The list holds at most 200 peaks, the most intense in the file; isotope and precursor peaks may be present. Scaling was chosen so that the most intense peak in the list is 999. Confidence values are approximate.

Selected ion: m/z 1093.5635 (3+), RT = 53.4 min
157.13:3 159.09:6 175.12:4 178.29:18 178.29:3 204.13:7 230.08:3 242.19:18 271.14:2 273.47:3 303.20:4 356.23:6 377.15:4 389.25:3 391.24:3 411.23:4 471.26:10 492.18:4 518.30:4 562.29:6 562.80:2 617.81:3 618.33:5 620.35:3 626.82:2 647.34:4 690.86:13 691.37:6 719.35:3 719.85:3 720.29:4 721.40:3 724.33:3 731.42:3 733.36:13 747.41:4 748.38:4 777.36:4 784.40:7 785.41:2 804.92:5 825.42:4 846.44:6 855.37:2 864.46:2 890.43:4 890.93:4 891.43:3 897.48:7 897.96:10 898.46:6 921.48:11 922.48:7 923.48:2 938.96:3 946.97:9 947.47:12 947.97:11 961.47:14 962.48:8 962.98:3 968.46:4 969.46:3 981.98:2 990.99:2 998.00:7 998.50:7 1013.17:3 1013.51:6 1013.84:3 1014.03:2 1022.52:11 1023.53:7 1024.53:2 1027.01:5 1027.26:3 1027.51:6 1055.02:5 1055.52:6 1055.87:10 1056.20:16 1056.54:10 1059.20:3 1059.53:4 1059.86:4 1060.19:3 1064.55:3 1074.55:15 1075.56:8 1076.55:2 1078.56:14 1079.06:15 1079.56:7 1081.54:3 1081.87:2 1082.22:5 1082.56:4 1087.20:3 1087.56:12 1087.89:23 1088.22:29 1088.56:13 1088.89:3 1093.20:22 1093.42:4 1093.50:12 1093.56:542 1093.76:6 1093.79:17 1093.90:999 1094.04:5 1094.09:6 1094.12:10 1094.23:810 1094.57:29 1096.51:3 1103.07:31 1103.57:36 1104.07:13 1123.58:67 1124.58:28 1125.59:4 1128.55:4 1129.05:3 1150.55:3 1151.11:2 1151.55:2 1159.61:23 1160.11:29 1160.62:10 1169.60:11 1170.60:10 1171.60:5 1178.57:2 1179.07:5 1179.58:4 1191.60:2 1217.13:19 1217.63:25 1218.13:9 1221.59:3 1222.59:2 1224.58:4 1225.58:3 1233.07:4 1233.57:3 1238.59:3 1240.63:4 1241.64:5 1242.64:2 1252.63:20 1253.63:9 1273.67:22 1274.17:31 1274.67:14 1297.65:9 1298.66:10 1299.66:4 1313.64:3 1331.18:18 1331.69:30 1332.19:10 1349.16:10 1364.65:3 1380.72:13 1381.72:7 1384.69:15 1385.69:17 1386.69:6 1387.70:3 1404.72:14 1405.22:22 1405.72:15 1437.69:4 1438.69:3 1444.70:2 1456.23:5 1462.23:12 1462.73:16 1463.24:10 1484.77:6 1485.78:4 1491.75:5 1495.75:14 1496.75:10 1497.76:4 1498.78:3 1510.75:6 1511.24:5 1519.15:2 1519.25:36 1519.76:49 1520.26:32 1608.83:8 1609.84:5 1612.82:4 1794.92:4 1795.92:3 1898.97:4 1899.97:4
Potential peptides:
1. LKNDFDLDLPIAEWLDKEPELHEETLR (0.99)
Precursor error: +5.5 ppm
Share of listed intensity explained: 66%
Cleavages seen: 22 of 26
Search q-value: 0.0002
Protein's organism: Escherichia coli
Residues whose order the peaks leave open: P10-I11, A12-E13, P19-E20, T25-L26
Explained peaks: Imm-W at 159.09; y1 at 175.12; internal ND at 230.08; b2 at 242.19; b3 at 356.23; internal NDF at 377.15; y3 at 389.25; internal PIAE at 411.23; b4 at 471.26; internal NDFD at 492.18; y4 at 518.30; y9^2 at 562.29; y9^2 13C at 562.80; y10-H2O^2 at 617.81; b5 at 618.33; y10^2 at 626.82; y5 at 647.34; y11^2 at 690.86; y11^2 13C at 691.37; b6 at 733.36; y12^2 at 748.38; y6 at 784.40; y6 13C at 785.41; y13^2 at 804.92; b7 at 846.44; y7 at 897.48; y14^2 at 897.96; y14^2 13C at 898.46; b8 at 961.47; b8 13C at 962.48; y16^2 at 998.00; y16^2 13C at 998.50; y25^3 at 1013.17; y25^3 13C at 1013.51; y25^3 13C2 at 1013.84; b17^2 at 1014.03; y26^3 at 1055.87; y26^3 13C at 1056.20; y26^3 13C2 at 1056.54; b9 at 1074.55; b9 13C at 1075.56; b9 13C2 at 1076.55; b18^2 at 1078.56; b18^2 13C at 1079.06; b18^2 13C2 at 1079.56; precursor-H2O^3 at 1087.56; precursor-H2O^3 13C at 1087.89; precursor-H2O^3 13C2 at 1088.22; precursor-H2O^3 13C3 at 1088.56; precursor^3 at 1093.56; precursor^3 13C at 1093.90; y18^2 at 1103.07; y18^2 13C at 1103.57; y18^2 13C2 at 1104.07; y9 at 1123.58; y9 13C at 1124.58; y9 13C2 at 1125.59; y19-NH3^2 at 1151.11; y19^2 at 1159.61; y19^2 13C at 1160.11; y19^2 13C2 at 1160.62; b20^2 at 1191.60; y20^2 at 1217.13; y20^2 13C at 1217.63; y20^2 13C2 at 1218.13; y10 at 1252.63; y10 13C at 1253.63; y21^2 at 1273.67; y21^2 13C at 1274.17; y21^2 13C2 at 1274.67; y22^2 at 1331.18; y22^2 13C at 1331.69; y22^2 13C2 at 1332.19; y11 at 1380.72; y11 13C at 1381.72; y23^2 at 1404.72; y23^2 13C at 1405.22; y23^2 13C2 at 1405.72; y24^2 at 1462.23; y24^2 13C at 1462.73; y24^2 13C2 at 1463.24; b13 at 1484.77; b13 13C at 1485.78; y12 at 1495.75; y12 13C at 1496.75; y12 13C2 at 1497.76; y12 13C3 at 1498.78; y25-NH3^2 at 1510.75; y25-NH3^2 13C at 1511.24; y25^2 at 1519.25; y25^2 13C at 1519.76; y25^2 13C2 at 1520.26; y13 at 1608.83; y13 13C at 1609.84; y14 at 1794.92; y14 13C at 1795.92; b16 at 1898.97; b16 13C at 1899.97

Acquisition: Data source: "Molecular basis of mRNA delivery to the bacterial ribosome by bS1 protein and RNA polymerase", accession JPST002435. Sample species: Escherichia coli. Conditions of this sample: fraction: peptide SEC fraction 6. Digestion was done with trypsin. Run on Orbitrap Fusion Lumos, fragmented with HCD.